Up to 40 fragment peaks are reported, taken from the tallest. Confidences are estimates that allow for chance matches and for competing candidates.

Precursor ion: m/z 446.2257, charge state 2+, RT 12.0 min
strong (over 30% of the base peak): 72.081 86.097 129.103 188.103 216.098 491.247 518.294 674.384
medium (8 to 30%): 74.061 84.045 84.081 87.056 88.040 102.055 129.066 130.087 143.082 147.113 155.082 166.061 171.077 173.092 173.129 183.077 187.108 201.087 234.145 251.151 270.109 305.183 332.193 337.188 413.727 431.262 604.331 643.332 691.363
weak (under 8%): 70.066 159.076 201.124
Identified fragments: y1 (147.113), y2 (234.145), y3 (305.183), y5 (491.247), y6 (604.331), y7 (691.363), b2 (201.087), y1-18 (129.103), y1-17 (130.087), b2-18 (183.077), b3-18 (270.109), a1 (102.055), a2 (173.092), int AS (159.076), int SL-28 (173.129), int SL (201.124), immonium E-18 (84.045), immonium K-17 (84.081), immonium L/I (86.097)
Interpretation: EASLGEASK [very high, 99%]
Formula: C36H62N10O16
Monoisotopic mass: 890.4345 Da
Backbone bonds with an ion: 6 of 8
Source protein: Spectrin beta chain, non-erythrocytic 1 (Sptbn1, Q62261)
Residues: 1055-1063
Species: Mus musculus
Order not shown by the fragments: E1-A2, G5-E6
Probable second peptide in the scan: NTGVSVGQK/2 at m/z 445.24, with b2 (216.098), y3 (332.193), y4 (431.262), y5 (518.294), y7 (674.384)

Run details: The specimen is from Mus musculus. Whole mouse brain lysed in SDC, reduced/alkylated, trypsin digested, HLB-SPE cleanup; Easy-nLC 1000 with 7 cm C18-AQ column, 12 or 120 min gradients, Q Exactive positive mode, top-15 DDA HCD. Sample conditions: material: brain tryptic digest; dose: 500 ng peptide injected. The enzyme used for digestion was trypsin. Acquired on Q Exactive with HCD.